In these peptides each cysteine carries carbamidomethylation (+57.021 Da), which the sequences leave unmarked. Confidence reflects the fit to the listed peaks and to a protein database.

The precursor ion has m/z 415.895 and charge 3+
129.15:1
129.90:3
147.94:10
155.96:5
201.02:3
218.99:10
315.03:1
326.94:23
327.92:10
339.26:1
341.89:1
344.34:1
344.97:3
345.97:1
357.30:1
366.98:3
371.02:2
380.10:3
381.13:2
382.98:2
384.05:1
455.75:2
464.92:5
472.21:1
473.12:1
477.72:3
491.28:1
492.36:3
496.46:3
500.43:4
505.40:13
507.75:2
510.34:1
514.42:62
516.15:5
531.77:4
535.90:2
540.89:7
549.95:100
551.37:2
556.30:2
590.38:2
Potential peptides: {"KKVEAPSSTVAE": "very high"}
Matched intensity: 72%
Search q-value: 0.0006
Protein match: UV excision repair protein rhp23 (rhp23, O74803)
Taxon: Schizosaccharomyces pombe
Precursor neutral mass: 1244.663 Da
Assigned peaks:
549.95	b11^2
514.42	b10^2
326.94	b6^2
505.40	b10-H2O^2
218.99	y2
147.94	y1
464.92	b9^2

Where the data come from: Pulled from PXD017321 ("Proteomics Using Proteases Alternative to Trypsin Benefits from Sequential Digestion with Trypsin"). organism=Schizosaccharomyces pombe OY26. Instrument and fragmentation method: LTQ Orbitrap Elite, CID. Fragment tolerance: 0.5 m/z.